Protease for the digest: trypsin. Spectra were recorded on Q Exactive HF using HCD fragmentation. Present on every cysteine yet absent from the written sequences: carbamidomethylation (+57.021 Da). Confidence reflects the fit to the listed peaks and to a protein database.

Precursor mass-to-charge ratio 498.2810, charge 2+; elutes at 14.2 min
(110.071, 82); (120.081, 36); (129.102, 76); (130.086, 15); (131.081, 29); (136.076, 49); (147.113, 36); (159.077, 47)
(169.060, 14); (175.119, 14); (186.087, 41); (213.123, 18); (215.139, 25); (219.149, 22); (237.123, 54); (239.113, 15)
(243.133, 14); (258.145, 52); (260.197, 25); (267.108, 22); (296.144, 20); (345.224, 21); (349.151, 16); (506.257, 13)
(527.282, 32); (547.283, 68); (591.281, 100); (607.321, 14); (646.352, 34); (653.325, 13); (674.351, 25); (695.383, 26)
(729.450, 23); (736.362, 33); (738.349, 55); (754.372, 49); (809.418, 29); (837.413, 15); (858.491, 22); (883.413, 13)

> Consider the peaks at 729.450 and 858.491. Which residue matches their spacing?
The distance between the peaks is 129.041, which fits the residue mass of glutamate (E), 129.043.

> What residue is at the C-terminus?
That is lysine (K).

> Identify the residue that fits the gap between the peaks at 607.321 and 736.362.
Observed 129.041, residue mass 129.043, matched to glutamate (E).

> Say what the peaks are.
| m/z | ion |
|---|---|
| 147.11 | y1 +K |
| 260.20 | y2 +L |
| 729.45 | y6 |
| 858.49 | y7 +E |
| 267.11 | b2 +HE |
| 607.32 | b5 +LQV |
| 736.36 | b6 +E |
| 129.10 | y1-H2O |
| 130.09 | y1-NH3 |
| 239.11 | a2 |
| 110.07 | imm(H) |

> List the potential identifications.
HELQVELK
Certainty: 99%
Also possible: n/a
Likely co-fragmented peptide: SAVFPAEM[+15.9949]K (2+), giving b2 159.08, b3 258.15, y5 591.28, y6 738.35, y7 837.41